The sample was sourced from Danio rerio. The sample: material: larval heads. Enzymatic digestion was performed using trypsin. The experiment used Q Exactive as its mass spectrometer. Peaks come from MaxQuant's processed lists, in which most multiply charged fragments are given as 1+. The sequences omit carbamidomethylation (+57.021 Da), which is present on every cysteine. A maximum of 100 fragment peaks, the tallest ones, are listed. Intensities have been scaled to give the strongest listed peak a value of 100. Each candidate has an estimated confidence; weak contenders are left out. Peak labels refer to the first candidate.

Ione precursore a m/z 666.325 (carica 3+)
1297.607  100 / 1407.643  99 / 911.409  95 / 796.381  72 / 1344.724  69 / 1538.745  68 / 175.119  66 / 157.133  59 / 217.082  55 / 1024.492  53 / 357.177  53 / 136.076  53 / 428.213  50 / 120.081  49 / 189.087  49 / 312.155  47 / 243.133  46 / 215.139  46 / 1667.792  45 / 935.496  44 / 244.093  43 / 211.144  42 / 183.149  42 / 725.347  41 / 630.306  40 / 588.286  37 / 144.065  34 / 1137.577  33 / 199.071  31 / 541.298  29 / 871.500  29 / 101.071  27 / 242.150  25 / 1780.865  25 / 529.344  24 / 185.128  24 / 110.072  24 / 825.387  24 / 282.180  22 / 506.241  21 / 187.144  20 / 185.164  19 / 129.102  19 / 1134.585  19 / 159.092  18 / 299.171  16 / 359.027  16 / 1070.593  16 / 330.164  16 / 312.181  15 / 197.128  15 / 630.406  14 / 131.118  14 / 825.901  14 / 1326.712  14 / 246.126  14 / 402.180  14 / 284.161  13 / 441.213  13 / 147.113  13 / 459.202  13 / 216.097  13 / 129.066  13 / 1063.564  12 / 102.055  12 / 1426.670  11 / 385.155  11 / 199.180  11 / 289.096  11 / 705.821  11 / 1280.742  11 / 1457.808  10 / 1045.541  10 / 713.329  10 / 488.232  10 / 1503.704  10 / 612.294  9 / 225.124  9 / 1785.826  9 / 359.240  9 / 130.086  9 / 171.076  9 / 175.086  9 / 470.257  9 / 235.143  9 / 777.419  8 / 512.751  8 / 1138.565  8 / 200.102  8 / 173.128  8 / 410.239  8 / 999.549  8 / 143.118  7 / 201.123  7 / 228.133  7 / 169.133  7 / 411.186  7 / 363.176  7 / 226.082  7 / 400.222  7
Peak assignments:
y1+ 175.119
y2+ 312.181
y4+ 588.286
y5+ 725.347
y5++ 363.176
y6+ 796.381
y7+ 911.409
y8+ 1024.492
y8++ 512.751
y9+ 1137.577
y10+ 1297.607
y11++ 713.329
y12+ 1538.745
y13+ 1667.792
y14+ 1780.865
b2+ 217.082
b3+ 330.164
b4+ 459.202
y11-H2O+ 1407.643
y13-H2O++ 825.387
b2-H2O+ 199.071
b3-H2O+ 312.155
a2+ 189.087
TL-CO internal 187.144
TL-H2O internal 197.128
TL internal 215.139
LE-H2O internal 225.124
LQ internal 242.150
LE internal 243.133
QC internal 289.096
LQC internal 402.180
Q immonium 101.071
E immonium 102.055
H immonium 110.072
F immonium 120.081
Potential peptides:
- DTLELQCLIDAHFEHR - 99%
Mods: only the fixed ones
Chemical formula: C86H133N25O28S
Explained intensity: 52%
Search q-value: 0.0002
Order not fixed by the main ion series: D1-T2, F13-E14